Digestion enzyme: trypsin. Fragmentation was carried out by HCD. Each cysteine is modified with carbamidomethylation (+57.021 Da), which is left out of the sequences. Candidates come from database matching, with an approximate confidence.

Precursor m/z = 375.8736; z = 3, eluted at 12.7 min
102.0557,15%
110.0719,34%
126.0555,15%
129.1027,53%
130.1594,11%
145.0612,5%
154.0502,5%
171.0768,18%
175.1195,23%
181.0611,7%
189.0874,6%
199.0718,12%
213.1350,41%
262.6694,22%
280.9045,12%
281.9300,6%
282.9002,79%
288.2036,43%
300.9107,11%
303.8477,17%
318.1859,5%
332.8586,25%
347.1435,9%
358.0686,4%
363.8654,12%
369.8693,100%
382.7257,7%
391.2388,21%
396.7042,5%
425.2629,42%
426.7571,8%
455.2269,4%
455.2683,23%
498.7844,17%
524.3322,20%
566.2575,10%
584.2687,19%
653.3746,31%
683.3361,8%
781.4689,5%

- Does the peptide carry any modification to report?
  The answer is no.

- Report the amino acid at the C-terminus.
  The residue is arginine (R).

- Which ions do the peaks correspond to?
  175.1195 y1, 288.2036 y2, 425.2629 y3, 213.1350 y3++, 524.3322 y4, 262.6694 y4++, 653.3746 y5, 781.4689 y6, 391.2388 y6++, 426.7571 y7++, 455.2683 y8++, 303.8477 y8+++, 498.7844 y9++, 332.8586 y9+++, 318.1859 y5-H2O++, 382.7257 y6-NH3++, 199.0718 b2-H2O, 455.2269 b5-H2O, 584.2687 b6-H2O, 683.3361 b7-H2O, 102.0557 a1, 189.0874 a2, 369.8693 prec-H2O+++, 145.0612 int(SG), 110.0719 immonium H

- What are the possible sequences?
  ESGAKEVHIR
Estimated confidence: 99%